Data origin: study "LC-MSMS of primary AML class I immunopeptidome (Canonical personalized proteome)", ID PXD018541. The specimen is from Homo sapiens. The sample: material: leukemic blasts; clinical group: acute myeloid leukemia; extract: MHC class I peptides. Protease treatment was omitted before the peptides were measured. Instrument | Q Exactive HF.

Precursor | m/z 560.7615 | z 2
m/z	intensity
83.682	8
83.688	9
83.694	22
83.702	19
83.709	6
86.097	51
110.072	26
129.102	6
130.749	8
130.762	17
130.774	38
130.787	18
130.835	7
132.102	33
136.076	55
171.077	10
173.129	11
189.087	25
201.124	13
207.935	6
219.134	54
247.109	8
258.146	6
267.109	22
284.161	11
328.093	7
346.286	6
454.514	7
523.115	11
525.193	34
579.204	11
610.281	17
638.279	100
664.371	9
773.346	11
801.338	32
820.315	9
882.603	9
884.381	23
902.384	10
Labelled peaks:
132.102	y(1)
219.134	y(2)
267.109	b(2)
525.193	b(4)
638.279	b(5)
801.338	b(6)
902.384	b(7)
201.124	y(2)-H2O
884.381	b(7)-H2O
610.281	a(5)
773.346	a(6)
171.077	internal TS-H2O
189.087	internal TS
86.097	immonium L/I
110.072	immonium H
136.076	immonium Y
Leading candidate: HEEEIYTSL [99%]
PTMs: none
Formula: C49H73N11O19
Monoisotopic mass: 1119.5084 Da
Error: +0.0 ppm
Bond coverage: 6 of 8
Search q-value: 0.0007
From protein: C-type lectin domain family 9 member A (CLEC9A, Q6UXN8)
Taxon: Homo sapiens